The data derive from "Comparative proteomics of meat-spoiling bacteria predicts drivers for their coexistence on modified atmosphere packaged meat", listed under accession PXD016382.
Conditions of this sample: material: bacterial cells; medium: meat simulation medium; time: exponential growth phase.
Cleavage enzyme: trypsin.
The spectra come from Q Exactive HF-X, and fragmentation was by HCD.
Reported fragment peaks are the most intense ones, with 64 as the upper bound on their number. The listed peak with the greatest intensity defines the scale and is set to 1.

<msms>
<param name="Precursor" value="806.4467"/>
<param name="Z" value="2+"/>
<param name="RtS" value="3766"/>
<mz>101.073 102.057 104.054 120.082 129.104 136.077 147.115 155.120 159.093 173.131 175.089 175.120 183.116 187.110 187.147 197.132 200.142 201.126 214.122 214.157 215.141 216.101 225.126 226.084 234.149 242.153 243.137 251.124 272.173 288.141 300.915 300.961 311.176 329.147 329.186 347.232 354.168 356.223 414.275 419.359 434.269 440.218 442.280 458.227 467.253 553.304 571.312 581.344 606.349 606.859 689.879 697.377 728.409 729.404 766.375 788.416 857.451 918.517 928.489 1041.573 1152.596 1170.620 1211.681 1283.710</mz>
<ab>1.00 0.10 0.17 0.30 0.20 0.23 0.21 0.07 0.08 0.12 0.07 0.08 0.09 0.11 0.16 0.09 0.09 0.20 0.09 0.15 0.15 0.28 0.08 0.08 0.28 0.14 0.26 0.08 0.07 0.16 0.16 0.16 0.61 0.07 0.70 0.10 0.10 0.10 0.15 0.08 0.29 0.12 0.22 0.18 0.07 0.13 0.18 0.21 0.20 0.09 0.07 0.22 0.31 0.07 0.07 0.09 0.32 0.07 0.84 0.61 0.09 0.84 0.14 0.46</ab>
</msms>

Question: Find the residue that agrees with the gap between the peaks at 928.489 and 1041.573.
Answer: The match is leucine or isoleucine (L/I): gap 113.084, residue mass 113.084.

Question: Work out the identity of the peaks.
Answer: y1+ = 147.115; y2+ = 234.149; y3+ = 347.232; y4+ = 434.269; y6+ = 728.409; y7+ = 857.451; y8+ = 928.489; y9+ = 1041.573; y10+ = 1170.620; y11+ = 1283.710; b2+ = 201.126; b3+ = 329.186; b5+ = 571.312; y1-H2O+ = 129.104; y12-H2O++ = 697.377; b2-H2O+ = 183.116; b3-H2O+ = 311.176; b5-H2O+ = 553.304; a2+ = 173.131; internal QI-CO = 214.157; internal IE-CO = 215.141; internal SQ = 216.101; internal IE-H2O = 225.126; internal QI = 242.153; internal IE = 243.137; internal IEI = 356.223; internal SQIE = 458.227; imm Q = 101.073; imm E = 102.057; imm F = 120.082

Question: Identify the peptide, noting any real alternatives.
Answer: LSQIEIAEFFSISK
Confidence: near certain

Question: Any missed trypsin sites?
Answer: Zero missed sites.

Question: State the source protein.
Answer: DeoR/GlpR family DNA-binding transcription regulator (RAK27_03885, A0AAW9K3I5, Carnobacterium maltaromaticum), residues 20 to 33.

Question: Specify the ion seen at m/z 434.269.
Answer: The signal at m/z 434.269 is annotated y4+: the last 4 residues (SISK), charge 1+.